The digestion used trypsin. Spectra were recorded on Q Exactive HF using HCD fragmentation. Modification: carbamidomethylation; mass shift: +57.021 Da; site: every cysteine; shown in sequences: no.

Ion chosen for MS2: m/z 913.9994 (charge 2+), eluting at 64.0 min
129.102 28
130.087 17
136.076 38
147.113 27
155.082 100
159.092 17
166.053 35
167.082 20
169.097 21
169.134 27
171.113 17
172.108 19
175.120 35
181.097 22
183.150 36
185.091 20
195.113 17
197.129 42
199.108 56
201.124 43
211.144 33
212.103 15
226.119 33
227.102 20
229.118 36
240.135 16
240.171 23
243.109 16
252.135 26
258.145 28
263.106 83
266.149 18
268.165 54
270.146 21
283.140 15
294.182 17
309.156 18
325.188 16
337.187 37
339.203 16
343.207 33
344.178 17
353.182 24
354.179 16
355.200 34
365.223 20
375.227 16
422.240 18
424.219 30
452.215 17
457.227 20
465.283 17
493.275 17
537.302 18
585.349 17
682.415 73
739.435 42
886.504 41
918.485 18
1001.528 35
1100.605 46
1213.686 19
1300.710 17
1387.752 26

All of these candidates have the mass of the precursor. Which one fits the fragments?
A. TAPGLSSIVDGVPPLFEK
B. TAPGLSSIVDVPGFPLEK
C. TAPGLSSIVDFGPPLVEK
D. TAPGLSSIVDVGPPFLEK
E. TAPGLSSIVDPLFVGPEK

Candidate C, TAPGLSSIVDFGPPLVEK.

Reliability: 98%
Assignments: {"147.11": "y1", "375.23": "y3", "682.42": "y6", "739.44": "y7", "886.50": "y8", "1001.53": "y9", "1100.61": "y10", "1213.69": "y11", "1300.71": "y12", "1387.75": "y13", "270.15": "b3", "129.10": "y1-H2O", "130.09": "y1-NH3", "258.15": "y2-H2O", "155.08": "b2-H2O", "252.14": "b3-H2O", "309.16": "b4-H2O", "422.24": "b5-H2O", "226.12": "int. APG", "268.17": "int. PGL", "339.20": "int. APGL", "355.20": "int. PGLS"}